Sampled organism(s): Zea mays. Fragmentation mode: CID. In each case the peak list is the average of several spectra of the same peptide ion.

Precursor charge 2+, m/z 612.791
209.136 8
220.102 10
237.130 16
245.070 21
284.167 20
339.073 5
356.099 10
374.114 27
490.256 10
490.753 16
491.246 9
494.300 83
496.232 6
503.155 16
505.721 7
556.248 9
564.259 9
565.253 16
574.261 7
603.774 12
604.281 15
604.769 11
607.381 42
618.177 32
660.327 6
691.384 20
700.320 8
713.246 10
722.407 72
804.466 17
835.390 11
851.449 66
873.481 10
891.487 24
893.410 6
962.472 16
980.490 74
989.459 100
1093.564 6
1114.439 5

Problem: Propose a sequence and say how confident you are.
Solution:
1) DEEEDLPLHK, firm, 99%

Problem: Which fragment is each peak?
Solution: {"y2": 284.167, "y4": 494.300, "y5": 607.381, "y6": 722.407, "y7": 851.449, "y8": 980.490, "y8^2+": 490.753, "b2": 245.070, "b3": 374.114, "b4": 503.155, "b5": 618.177, "y8-H2O": 962.472, "b3-H2O": 356.099, "b6-H2O": 713.246, "precursor-H2O^2+": 603.774, "y8^2+ M+1": 491.246, "precursor-H2O^2+ M+1": 604.281}

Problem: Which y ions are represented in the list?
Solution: y2, y4, y5, y6, y7 and y8.